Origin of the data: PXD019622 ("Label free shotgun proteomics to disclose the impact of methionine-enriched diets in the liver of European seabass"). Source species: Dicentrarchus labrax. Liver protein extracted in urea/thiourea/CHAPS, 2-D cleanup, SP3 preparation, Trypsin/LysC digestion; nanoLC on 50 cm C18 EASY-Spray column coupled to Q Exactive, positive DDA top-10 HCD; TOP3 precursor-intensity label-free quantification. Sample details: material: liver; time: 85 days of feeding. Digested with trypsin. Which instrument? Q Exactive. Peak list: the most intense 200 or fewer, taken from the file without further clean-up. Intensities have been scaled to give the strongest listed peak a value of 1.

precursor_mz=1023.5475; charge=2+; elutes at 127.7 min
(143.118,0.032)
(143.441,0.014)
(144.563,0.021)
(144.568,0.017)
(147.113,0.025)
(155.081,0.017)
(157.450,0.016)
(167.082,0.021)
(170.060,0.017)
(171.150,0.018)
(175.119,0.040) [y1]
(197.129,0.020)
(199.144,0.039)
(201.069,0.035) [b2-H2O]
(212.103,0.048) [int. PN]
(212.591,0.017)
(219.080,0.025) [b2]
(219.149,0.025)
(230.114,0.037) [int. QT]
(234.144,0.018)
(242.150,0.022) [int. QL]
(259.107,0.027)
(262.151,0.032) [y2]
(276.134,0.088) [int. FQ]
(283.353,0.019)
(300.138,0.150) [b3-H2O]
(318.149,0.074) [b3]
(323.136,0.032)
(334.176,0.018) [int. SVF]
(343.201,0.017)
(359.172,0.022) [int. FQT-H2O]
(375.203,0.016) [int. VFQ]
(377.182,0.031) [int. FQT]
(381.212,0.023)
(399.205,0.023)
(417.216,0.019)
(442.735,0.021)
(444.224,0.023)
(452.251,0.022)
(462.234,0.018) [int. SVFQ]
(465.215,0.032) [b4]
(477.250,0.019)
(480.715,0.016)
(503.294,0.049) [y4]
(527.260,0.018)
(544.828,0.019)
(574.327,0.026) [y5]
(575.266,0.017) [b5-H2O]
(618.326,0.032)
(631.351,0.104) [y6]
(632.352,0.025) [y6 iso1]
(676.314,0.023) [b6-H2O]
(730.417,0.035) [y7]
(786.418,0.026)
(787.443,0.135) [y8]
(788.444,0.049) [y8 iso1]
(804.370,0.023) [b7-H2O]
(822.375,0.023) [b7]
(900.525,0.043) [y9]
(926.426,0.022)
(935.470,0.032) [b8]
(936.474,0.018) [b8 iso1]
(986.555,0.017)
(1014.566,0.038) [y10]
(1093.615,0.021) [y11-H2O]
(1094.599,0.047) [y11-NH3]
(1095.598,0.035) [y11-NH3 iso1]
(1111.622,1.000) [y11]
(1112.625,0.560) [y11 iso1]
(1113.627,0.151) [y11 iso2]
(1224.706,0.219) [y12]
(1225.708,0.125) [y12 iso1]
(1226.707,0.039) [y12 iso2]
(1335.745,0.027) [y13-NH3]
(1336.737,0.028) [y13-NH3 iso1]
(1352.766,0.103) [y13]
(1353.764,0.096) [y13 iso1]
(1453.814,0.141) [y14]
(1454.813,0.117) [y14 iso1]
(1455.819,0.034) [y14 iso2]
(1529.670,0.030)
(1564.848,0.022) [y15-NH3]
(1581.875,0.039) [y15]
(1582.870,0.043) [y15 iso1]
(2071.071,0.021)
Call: MSVFQTQLPNLGVGALQSR
Assignment confidence: high, 99%
Modifications: none
Formula: C89H148N26O27S
Cleavages seen: 16 of 18
From protein: SEC24 homolog A, COPII coat complex component (sec24a, A0A8C4GNT7)
Protein positions: 713-731
Precursor neutral mass: 2045.080 Da